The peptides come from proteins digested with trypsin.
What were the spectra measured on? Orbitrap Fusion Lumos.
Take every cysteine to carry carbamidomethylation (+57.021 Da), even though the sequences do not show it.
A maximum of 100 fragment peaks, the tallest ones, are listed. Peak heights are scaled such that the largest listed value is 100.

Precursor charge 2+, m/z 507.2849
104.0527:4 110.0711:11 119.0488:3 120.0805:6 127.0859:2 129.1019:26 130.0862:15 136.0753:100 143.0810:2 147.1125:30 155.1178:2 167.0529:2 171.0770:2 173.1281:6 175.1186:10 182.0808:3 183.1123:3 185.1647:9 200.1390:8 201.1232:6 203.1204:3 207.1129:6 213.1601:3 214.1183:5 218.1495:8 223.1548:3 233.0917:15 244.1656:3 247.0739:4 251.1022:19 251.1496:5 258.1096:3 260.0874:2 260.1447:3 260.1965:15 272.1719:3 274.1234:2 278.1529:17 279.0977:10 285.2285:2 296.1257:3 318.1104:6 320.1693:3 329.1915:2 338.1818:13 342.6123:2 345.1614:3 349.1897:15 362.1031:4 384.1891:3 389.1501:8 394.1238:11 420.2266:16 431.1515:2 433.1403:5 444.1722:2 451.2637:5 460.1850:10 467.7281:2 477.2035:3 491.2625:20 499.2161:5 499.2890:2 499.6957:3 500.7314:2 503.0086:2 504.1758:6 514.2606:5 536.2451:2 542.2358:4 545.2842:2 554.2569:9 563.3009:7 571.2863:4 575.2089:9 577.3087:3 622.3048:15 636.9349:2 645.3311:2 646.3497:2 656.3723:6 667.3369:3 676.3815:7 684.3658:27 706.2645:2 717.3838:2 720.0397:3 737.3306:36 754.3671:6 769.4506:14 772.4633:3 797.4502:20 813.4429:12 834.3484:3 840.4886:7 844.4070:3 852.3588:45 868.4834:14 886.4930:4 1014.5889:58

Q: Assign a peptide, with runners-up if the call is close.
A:
  SLHITSDIK (strong)

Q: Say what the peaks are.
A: [(147.1125, "y1"), (129.1019, "y1-H2O"), (260.1965, "y2"), (130.0862, "y1-NH3"), (338.1818, "b3"), (813.4429, "y7"), (110.0711, "imm. H"), (676.3815, "y6"), (563.3009, "y5"), (173.1281, "a2"), (201.1232, "b2"), (754.3671, "b7"), (451.2637, "b4"), (183.1123, "b2-H2O"), (320.1693, "b3-H2O"), (545.2842, "y5-H2O")]
Apparently also in the isolation window: YDDMAAAMK, charge 2, m/z 508.21; its peaks: y2 278.1529, b2 279.0977, y3 349.1897, b3 394.1238, y4 420.2266, y5 491.2625, y6 622.3048, y7 737.3306, y8 852.3588